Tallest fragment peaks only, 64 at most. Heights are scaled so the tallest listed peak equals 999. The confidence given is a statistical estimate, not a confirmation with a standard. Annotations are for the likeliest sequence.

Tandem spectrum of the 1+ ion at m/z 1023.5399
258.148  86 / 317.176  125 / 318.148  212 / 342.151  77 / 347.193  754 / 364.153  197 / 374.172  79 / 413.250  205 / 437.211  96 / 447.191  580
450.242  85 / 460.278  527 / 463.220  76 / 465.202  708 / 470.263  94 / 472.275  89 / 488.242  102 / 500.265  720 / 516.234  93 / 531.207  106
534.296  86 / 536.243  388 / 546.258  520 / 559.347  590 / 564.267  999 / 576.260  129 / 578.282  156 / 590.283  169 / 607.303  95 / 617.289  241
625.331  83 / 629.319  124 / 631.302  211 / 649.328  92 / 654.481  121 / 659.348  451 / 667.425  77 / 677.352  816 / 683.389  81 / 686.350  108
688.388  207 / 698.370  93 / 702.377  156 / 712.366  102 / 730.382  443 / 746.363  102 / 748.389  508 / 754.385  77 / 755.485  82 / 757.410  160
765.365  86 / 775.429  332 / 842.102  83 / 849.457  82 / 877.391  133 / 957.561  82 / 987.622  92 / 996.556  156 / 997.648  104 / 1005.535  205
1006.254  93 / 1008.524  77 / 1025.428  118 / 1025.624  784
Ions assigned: 347.193 -> y3 +AEK, 460.278 -> y4 +L, 559.347 -> y5 +V, 688.388 -> y6 +E, 775.429 -> y7 +S, 465.202 -> b4, 564.267 -> b5 +V, 677.352 -> b6 +L, 748.389 -> b7 +A, 258.148 -> y2-18, 757.410 -> y7-18, 447.191 -> b4-18, 546.258 -> b5-18, 659.348 -> b6-18, 730.382 -> b7-18, 437.211 -> a4, 1005.535 -> precursor-18, 364.153 -> int. FSE, 463.220 -> int. FSEV
Top hit: TFSEVLAEK
Match confidence: confident
Formula: C46H74N10O16; Calculated monoisotopic mass: 1022.5284 Da; Precursor error: +4.1 ppm; Share of listed intensity explained: 55%; Bonds covered: 6 of 8; From protein: Zinc finger CCCH domain-containing protein 11A (ZC3H11A, O75152); Location: 405-413; Protein's organism: Homo sapiens; Precursor neutral mass: 1022.533 Da; Residues the ladder does not order: T1-F2, E8-K9

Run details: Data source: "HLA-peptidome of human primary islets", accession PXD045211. Organism(s): Homo sapiens. Sample details: material: pancreatic islets; clinical group: non-diabetic donor; treatment: none (untreated); extract: HLA class I-bound peptides (W6/32 immunoprecipitation). Enzyme: none (no digestion step). Acquired on timsTOF SCP.